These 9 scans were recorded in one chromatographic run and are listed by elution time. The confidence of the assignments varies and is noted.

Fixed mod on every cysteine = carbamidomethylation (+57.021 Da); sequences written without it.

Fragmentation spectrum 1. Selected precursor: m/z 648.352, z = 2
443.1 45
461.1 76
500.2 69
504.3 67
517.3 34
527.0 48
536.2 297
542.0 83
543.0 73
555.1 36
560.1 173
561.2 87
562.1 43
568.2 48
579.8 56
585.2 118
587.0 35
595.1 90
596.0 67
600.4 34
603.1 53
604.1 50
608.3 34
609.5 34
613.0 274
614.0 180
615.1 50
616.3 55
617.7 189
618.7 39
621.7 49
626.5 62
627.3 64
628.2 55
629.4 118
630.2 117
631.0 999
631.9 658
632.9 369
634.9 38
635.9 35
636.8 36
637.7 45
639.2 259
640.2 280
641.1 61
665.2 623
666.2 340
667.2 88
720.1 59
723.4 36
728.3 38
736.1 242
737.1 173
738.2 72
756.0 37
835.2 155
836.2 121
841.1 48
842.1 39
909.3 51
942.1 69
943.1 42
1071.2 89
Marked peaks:
568.2: y5
665.2: y6
736.1: y7
835.2: y8
461.1: b5
560.1: b6
631.0: b7
728.3: b8
443.1: b5-18
542.0: b6-18
613.0: b7-18
639.2: precursor-18^2
561.2: b6 13C
666.2: y6 13C
Peptide candidates:
  SSQSAVAPPPNLK (prob. 0.60)
  something else (prob. 0.40)

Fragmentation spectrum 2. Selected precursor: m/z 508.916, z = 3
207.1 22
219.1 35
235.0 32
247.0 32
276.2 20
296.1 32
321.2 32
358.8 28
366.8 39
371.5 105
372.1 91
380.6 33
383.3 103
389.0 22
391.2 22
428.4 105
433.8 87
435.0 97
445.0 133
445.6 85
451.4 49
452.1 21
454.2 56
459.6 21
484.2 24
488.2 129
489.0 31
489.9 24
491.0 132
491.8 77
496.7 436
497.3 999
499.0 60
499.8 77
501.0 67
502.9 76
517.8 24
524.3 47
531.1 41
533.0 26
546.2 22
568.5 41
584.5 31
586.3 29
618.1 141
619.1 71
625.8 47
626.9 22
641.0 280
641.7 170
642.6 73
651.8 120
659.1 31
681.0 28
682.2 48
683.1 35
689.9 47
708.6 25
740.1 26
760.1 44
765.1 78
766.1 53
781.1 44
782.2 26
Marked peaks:
276.2: y2
618.1: y6
383.3: y7^2
433.8: y8^2
497.3: b9^2
619.1: y6 13C
Peptide candidates:
  HGEFSTTFSAAIEK (prob. 0.99)
PTMs: none; Bond coverage: 5 of 13

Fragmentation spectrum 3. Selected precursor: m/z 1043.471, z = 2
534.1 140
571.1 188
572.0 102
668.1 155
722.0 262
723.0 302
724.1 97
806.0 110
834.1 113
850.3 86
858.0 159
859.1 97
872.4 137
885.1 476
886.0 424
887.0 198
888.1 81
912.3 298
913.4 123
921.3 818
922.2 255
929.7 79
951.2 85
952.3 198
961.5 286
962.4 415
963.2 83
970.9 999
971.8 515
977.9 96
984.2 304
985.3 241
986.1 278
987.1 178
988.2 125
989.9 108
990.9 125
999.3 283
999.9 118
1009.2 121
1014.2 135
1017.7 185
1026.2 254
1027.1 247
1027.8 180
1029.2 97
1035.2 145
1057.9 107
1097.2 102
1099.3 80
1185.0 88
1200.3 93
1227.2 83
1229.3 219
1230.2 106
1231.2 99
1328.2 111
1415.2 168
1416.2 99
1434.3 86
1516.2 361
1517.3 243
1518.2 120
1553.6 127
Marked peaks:
534.1: y4
722.0: y6
885.1: y7
984.2: y8
1097.2: y9
951.2: y17^2
985.3: y8 13C
Peptide candidates:
  IASSNGNDETIVYGMAQCR (prob. 0.65)
  something else (prob. 0.35)

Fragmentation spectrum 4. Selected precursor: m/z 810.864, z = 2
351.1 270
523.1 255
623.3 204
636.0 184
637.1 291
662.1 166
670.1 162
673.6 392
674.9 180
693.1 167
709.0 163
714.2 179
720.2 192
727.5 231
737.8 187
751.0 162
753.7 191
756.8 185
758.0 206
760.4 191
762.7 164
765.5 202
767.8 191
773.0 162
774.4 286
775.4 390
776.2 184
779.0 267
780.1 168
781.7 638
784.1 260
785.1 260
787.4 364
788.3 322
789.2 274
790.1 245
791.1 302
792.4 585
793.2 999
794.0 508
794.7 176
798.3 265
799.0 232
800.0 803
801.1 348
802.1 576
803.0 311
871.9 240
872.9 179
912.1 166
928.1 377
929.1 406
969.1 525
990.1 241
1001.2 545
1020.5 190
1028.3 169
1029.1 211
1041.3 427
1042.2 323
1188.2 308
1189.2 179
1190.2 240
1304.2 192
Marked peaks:
351.1: y3
523.1: y5
637.1: y6
800.0: y7
928.1: y8
1041.3: y9
1188.2: y10
760.4: y13^2
693.1: b6
674.9: b6-18
801.1: y7 13C
1042.2: y9 13C
1189.2: y10 13C
Peptide candidates:
  TN[Deamidated]TDFLQYNGDGFK (prob. 0.85)
  something else (prob. 0.15)
PTMs: deamidation on N2; Bond coverage: 8 of 13

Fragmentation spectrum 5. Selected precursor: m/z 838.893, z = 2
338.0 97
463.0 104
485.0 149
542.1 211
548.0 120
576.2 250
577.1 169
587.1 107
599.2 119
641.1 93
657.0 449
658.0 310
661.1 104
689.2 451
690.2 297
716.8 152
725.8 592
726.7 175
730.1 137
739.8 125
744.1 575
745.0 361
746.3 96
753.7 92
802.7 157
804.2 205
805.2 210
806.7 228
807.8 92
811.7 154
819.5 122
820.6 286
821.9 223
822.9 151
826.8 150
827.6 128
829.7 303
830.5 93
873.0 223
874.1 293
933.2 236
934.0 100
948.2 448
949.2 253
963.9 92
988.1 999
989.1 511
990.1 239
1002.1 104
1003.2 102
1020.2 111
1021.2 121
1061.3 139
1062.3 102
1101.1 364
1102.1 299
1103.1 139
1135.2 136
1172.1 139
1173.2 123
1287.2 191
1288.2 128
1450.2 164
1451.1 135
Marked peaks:
338.0: y2
485.0: y3
542.1: y4
657.0: y5
744.1: y6
873.0: y7
988.1: y8
1101.1: y9
1172.1: y10
1287.2: y11
1450.2: y12
725.8: y12^2
576.2: b5
689.2: b6
804.2: b7
933.2: b8
1020.2: b9
1135.2: b10
548.0: a5
661.1: a6
829.7: precursor-18^2
745.0: y6 13C
934.0: b8 13C
989.1: y8 13C
1102.1: y9 13C
1173.2: y10 13C
1288.2: y11 13C
1451.1: y12 13C
Peptide candidates:
  ILYDAIDESN[Deamidated]GFYR (prob. 0.98)
PTMs: deamidation on N10; Bond coverage: 11 of 13

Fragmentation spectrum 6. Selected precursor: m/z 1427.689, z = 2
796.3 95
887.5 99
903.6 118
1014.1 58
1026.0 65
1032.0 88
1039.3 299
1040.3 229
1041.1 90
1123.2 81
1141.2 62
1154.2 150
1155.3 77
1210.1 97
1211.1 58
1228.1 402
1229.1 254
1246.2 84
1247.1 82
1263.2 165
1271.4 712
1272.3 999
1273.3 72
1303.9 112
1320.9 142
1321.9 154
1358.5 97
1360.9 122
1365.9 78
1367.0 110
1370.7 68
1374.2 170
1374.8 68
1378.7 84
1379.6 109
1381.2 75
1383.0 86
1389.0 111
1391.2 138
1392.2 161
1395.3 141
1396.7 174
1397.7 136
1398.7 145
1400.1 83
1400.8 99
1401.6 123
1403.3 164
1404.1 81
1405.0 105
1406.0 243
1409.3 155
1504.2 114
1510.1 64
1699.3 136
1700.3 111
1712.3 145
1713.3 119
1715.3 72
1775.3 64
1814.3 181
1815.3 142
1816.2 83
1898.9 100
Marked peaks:
1039.3: y9
1154.2: y10
1271.4: y24^2
1320.9: y25^2
1141.2: b12
1228.1: b13
1699.3: b17
1123.2: b12-18
1040.3: y9 13C
1155.3: y10 13C
1229.1: b13 13C
1700.3: b17 13C
Peptide candidates:
  VLVPGSESGESVSDENLDPDQILNDPK with an M+1 precursor (prob. 0.50)
  something else (prob. 0.50)

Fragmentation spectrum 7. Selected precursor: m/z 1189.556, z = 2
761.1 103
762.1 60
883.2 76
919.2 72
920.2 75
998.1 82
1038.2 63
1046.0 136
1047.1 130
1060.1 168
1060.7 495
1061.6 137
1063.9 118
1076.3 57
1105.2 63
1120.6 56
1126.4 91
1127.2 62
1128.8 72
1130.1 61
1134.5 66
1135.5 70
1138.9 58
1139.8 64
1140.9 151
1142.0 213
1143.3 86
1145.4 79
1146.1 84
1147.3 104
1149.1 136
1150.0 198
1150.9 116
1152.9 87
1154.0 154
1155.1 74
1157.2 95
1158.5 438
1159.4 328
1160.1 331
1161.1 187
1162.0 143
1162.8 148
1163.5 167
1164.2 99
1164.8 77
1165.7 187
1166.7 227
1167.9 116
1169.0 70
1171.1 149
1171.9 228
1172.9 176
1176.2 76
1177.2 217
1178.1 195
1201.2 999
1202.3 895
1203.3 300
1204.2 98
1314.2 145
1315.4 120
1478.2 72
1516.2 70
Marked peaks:
761.1: y7
1201.2: y11
1314.2: y12
1060.7: y19^2
1177.2: b10
883.2: b8-18
1046.0: b9-18
1160.1: b10-17
762.1: y7 13C
1161.1: b10-17 13C
1178.1: b10 13C
1202.3: y11 13C
1315.4: y12 13C
Peptide candidates:
  EEPNTSDQYLPPFVIVDDN[Deamidated]GK (prob. 0.50)
  something else (prob. 0.50)

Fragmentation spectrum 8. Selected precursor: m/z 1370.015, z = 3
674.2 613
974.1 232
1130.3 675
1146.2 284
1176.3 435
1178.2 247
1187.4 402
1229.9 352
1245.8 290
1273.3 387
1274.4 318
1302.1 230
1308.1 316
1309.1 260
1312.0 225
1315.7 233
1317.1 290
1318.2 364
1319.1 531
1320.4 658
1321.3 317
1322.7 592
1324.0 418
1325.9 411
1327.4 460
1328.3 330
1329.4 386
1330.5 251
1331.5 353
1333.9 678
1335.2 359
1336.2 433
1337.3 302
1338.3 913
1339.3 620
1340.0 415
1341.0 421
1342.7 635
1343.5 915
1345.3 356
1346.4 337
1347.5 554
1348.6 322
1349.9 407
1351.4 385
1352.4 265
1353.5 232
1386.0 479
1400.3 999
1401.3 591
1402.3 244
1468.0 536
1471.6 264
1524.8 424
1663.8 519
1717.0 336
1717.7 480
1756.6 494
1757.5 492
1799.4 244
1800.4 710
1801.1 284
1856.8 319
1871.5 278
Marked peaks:
674.2: y6
974.1: y9
1400.3: y13
1471.6: y14
1130.3: y21^2
1187.4: y22^2
1273.3: y24^2
1386.0: y27^2
1468.0: y28^2
1524.8: y29^2
1799.4: y33^2
1336.2: b11
1176.3: b21^2
1717.0: b32^2
1871.5: b35^2
1178.2: y22-18^2
1318.2: b24^2 or y36^3
1756.6: y32^2 or b33-18^2
1337.3: b11 13C
1401.3: y13 13C
Peptide candidates:
  GPLQISWNYNYGPAGN[Deamidated]DIKFDGLNAPETVANDPVIAFK with an M+1 precursor (prob. 0.40)
  GPLQISWNYNYGPAGNDIKFDGLNAPETVANDPVIAFK with an M+2 precursor (prob. 0.35)
  GPLQISWNYN[Deamidated]YGPAGNDIKFDGLNAPETVANDPVIAFK with an M+1 precursor (prob. 0.05)
  something else (prob. 0.20)
The extra dalton could be deamidation or an isotope peak.

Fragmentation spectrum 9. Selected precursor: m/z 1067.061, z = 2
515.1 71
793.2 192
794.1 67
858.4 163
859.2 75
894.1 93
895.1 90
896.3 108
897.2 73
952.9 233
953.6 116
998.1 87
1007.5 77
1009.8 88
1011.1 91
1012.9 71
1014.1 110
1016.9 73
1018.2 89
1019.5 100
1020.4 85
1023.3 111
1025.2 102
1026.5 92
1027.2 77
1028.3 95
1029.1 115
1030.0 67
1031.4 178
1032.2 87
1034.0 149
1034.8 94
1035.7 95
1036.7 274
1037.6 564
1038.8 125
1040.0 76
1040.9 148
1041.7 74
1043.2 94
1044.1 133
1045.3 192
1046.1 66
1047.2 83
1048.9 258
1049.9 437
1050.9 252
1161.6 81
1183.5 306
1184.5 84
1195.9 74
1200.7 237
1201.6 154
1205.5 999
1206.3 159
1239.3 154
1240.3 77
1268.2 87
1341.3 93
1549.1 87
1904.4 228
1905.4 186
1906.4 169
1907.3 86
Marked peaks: no ion series assigned
Peptide candidates: no reliable match

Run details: Digestion of the proteins employed trypsin. The experiment used CID for fragmentation. The fragment scans are low resolution (about ±0.5 m/z).